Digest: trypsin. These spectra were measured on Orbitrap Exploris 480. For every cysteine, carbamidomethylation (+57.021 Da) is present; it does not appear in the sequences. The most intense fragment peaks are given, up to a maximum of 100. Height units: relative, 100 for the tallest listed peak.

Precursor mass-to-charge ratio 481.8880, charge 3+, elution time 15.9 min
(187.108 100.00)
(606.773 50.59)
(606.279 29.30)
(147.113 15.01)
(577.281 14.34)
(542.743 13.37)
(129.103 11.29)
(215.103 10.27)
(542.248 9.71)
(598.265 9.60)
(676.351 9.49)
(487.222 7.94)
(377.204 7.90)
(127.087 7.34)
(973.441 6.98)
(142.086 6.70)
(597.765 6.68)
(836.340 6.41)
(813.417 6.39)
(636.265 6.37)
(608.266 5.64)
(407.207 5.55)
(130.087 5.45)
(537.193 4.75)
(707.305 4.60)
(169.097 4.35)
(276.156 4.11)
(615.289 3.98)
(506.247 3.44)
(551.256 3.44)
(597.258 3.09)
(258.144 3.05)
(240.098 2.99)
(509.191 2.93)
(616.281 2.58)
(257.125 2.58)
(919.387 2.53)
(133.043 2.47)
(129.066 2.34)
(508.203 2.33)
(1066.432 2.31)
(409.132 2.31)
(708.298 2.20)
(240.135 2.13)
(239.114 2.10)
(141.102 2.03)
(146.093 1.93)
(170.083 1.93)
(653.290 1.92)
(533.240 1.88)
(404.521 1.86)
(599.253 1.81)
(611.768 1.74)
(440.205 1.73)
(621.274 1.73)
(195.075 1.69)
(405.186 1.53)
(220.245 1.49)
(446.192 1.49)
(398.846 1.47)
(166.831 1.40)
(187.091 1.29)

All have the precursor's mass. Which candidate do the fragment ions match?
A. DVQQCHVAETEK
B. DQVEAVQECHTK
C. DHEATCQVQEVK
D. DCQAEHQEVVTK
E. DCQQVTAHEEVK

Option A, DVQQCHVAETEK. b and y ions matched: 13 for A, 2 for B, 1 for C, 1 for D and 3 for E.

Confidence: 0.99
Peak identities:
m/z 129.10: y1-H2O
m/z 130.09: y1-NH3
m/z 133.04: Imm-C(cam)
m/z 147.11: y1
m/z 187.11: a2
m/z 215.10: b2
m/z 257.13: internal QQ
m/z 258.14: y2-H2O
m/z 276.16: y2
m/z 377.20: y3
m/z 407.21: y7^2
m/z 487.22: y8^2
m/z 506.25: y4
m/z 542.25: y9-H2O^2
m/z 542.74: y9-NH3^2
m/z 551.26: y9^2
m/z 577.28: y5
m/z 606.28: y10-H2O^2
m/z 606.77: y10-NH3^2
m/z 615.29: y10^2
m/z 676.35: y6
m/z 813.42: y7
m/z 973.44: y8